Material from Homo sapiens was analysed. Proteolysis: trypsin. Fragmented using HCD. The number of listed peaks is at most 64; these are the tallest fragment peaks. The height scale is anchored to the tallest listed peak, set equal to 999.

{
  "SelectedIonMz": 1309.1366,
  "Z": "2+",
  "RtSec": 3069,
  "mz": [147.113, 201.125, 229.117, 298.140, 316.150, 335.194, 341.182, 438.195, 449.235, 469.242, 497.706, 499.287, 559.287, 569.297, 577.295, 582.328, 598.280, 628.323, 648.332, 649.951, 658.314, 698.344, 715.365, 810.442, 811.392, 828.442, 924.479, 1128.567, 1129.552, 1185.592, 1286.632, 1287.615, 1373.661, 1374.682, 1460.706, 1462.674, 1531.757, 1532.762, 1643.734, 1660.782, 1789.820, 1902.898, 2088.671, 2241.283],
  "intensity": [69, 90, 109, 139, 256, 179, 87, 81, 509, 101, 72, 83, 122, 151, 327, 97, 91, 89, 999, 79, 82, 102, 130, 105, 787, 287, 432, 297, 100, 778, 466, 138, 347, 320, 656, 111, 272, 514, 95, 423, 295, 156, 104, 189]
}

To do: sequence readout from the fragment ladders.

For precursor m/z 1309.1366 and charge 2+: neutral mass 2616.259 Da.

y ladder (C-terminus first), start = water + proton (19.018):
y1 147.113: +128.095 = K
y3 335.194: +188.081 = a gap that may be G + M, or S + T (this step gives no order)
y4 449.235: +114.041 = N
y5 577.295: +128.060 = Q
y6 648.332: +71.037 = A
y7 811.392: +163.060 = Y
y8 924.479: +113.087 = L/I
y10 1128.567: +204.088 = a gap that may be F + G (this step gives no order)
y11 1185.592: +57.025 = G
y12 1286.632: +101.040 = T
y13 1373.661: +87.029 = S
y14 1460.706: +87.045 = S
y15 1531.757: +71.051 = A
y16 1660.782: +129.025 = E
y17 1789.820: +129.038 = E
y18 1902.898: +113.078 = L/I
From the last y ion up to MH+: 714.37 = an unread stretch

b series (read from the N-terminus; start 1.007, a proton):
b2 229.117: +228.110 = a gap that may be D + L/I, or E + V, or M + P (this step gives no order)
b3 316.150: +87.033 = S
b(n) 715.365: +399.215 = an unread stretch
b(n) 828.442: +113.077 = L/I

Combined: [228.110 Da]S[399.215 Da]LEEASSTG[204.088 Da]LYAQN[188.081 Da]K. These steps give only the mass of each gap. Mass does not tell L from I, so L stands for either.

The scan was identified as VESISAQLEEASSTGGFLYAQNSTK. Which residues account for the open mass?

VE accounts for the 228.110 gap (calc. 228.111).
ISAQ accounts for the 399.215 gap (calc. 399.212).
GF accounts for the 204.088 gap (calc. 204.090).
ST accounts for the 188.081 gap (calc. 188.080).
Whole peptide: calculated 2616.256 Da, measured 2616.259.

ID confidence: 99%
Interpreted peaks:
y1	147.11
a2	201.13
b2	229.12
b3-H2O	298.14
b3	316.15
y3	335.19
y4	449.24
y5-H2O	559.29
b6-H2O	569.30
y5	577.30
y6	648.33
b7-NH3	698.34
b7	715.37
b8-H2O	810.44
y7	811.39
b8	828.44
y8	924.48
y10	1128.57
y11	1185.59
y12	1286.63
y13	1373.66
y14	1460.71
y15	1531.76
y16-NH3	1643.73
y16	1660.78
y17	1789.82
y18	1902.90